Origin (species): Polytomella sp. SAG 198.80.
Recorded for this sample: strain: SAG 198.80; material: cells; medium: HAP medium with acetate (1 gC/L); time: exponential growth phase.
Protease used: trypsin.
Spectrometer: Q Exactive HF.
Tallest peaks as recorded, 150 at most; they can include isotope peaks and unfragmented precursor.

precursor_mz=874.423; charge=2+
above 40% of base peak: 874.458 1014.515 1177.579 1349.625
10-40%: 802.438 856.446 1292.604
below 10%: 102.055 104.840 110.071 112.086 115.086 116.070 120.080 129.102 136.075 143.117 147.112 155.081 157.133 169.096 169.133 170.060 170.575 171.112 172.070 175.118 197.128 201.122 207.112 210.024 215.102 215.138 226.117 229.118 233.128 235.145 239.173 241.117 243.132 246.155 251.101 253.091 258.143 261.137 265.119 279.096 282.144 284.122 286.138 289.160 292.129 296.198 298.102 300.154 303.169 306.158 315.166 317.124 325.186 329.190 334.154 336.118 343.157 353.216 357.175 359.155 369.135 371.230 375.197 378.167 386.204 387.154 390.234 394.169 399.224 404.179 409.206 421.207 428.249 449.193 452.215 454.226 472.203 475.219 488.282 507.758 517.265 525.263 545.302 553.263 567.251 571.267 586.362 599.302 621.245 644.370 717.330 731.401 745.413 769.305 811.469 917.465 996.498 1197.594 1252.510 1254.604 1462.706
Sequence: VDALGDYPDASVGLEAR
Match probability: 99%
Chemical formula: C75H118N20O28
Explained intensity: 65%
Bonds covered: 15 of 16
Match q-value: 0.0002
Protein: Nop domain-containing protein (PPAR00522_LOCUS10683, A0A7S0YG14)
Protein positions: 369-385
Order not shown by the fragments: V1-D2
What each peak is:
mz,ion
102.055,immonium E
112.086,immonium R-NH3
136.075,immonium Y
143.117,int LG-CO
171.112,int LG
175.118,y1
215.102,b2
215.138,int LE-CO
243.132,int LE
246.155,y2
251.101,int DY-CO
258.143,a3
279.096,int DY
284.122,int PDA
286.138,b3
300.154,int DAL
315.166,int ASVG
336.118,int GDY
357.175,int DALG
375.197,y3
399.224,b4
488.282,y4
507.758,y10++
545.302,y5
553.263,b6-H2O
571.267,b6
644.370,y6
731.401,y7
802.438,y8
917.465,y9
996.498,y10-H2O
1014.515,y10
1177.579,y11
1292.604,y12
1349.625,y13
1462.706,y14